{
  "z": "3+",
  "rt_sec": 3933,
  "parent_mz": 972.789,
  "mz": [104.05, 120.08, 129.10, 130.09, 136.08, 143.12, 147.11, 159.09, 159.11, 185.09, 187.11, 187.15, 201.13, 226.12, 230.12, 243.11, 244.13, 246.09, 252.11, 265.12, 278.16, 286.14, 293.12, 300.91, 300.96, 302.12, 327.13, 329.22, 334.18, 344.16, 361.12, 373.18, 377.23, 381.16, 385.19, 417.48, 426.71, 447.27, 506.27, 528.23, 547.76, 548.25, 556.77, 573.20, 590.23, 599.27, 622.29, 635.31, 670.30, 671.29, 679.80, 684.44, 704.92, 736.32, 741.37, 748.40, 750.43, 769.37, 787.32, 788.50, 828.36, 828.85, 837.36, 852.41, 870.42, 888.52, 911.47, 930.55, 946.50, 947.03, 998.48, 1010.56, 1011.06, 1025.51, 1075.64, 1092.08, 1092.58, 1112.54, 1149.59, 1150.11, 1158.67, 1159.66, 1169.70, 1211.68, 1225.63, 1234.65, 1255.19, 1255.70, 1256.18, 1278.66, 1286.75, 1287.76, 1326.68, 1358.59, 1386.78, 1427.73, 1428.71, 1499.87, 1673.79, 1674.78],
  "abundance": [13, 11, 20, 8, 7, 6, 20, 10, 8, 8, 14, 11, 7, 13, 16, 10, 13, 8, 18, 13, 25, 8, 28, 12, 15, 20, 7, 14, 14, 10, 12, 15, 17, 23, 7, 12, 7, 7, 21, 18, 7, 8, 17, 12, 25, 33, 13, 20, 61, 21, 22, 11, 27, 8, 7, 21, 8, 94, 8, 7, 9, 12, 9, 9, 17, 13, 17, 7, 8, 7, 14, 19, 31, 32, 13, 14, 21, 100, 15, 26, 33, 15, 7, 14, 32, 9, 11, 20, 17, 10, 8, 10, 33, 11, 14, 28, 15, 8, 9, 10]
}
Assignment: [Carbamidomethyl]-GHEFAAVTQNMDMTTLSNYLEEVMK
How sure: 0.65
Other contenders: GH[Carbamidomethyl]EFAAVTQNMDMTTLSNYLEEVMK, probability 0.10
The peaks do not settle the modification site.
Assigned peaks (first sequence):
* 104.05 = immonium M
* 120.08 = immonium F
* 129.10 = y1-18
* 130.09 = y1-17
* 136.08 = immonium Y
* 147.11 = y1
* 201.13 = int VT
* 230.12 = int TQ
* 243.11 = int QN
* 246.09 = int NM
* 252.11 = b2
* 278.16 = y2
* 344.16 = int TQN
* 361.12 = int NMD
* 377.23 = y3
* 381.16 = b3
* 385.19 = b7^2
* 426.71 = b8-18^2
* 506.27 = y4
* 528.23 = b4
* 547.76 = b10-18^2
* 548.25 = b10-17^2
* 556.77 = b10^2
* 599.27 = b5
* 622.29 = b11^2
* 635.31 = y5
* 670.30 = b6
* 671.29 = b12-17^2
* 679.80 = b12^2
* 736.32 = b13-18^2
* 741.37 = a7
* 748.40 = y6
* 769.37 = b7
* 787.32 = b14-17^2
* 837.36 = b15-18^2
* 852.41 = b8-18
* 870.42 = b8
* 911.47 = y7
* 998.48 = b9
* 1025.51 = y8
* 1112.54 = y9
* 1225.63 = y10
* 1326.68 = y11
* 1358.59 = b12
* 1427.73 = y12
* 1673.79 = y14
* 1674.78 = y14 13C

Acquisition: The sample: material: bacterial cells; medium: meat simulation medium; time: exponential growth phase. The sample was digested using trypsin. MS/MS on Q Exactive HF-X, fragmentation by HCD.